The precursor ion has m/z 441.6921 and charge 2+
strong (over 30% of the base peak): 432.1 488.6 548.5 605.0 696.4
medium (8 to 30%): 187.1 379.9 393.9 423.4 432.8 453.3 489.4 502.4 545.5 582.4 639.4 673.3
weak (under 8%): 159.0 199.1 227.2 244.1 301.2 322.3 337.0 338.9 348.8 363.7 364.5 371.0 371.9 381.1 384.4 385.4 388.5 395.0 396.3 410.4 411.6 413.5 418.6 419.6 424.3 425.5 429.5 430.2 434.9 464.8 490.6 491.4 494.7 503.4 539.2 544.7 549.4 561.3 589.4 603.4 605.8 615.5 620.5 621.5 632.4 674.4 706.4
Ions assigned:
322.3  y2 +FR
453.3  y3 +M
582.4  y4 +E
639.4  y5 +G
696.4  y6 +G
187.1  b2 +DA
244.1  b3 +G
301.2  b4 +G
430.2  b5 +E
561.3  b6 +M
159.0  a2
432.8  precursor-H2O^2
Sequences that fit:
* DAGGEMFR (very strong)
Calculated monoisotopic mass: 881.3702 Da | Mass error: -0.6 ppm | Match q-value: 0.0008 | Observed mass: 881.370 Da

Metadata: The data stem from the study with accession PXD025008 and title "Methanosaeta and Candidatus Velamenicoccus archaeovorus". Sample details: run type: fraction series; organism: Methanosaeta and Candidatus Velamenicoccus archaeovorus (enrichment culture); material: cells; medium: methanogenic medium with limonene as carbon source; fraction: gel slice 10. Digestion protease: trypsin. Instrument: LTQ Orbitrap Velos; fragmentation: CID. Fragment masses are of low resolution, good to about 0.5 m/z.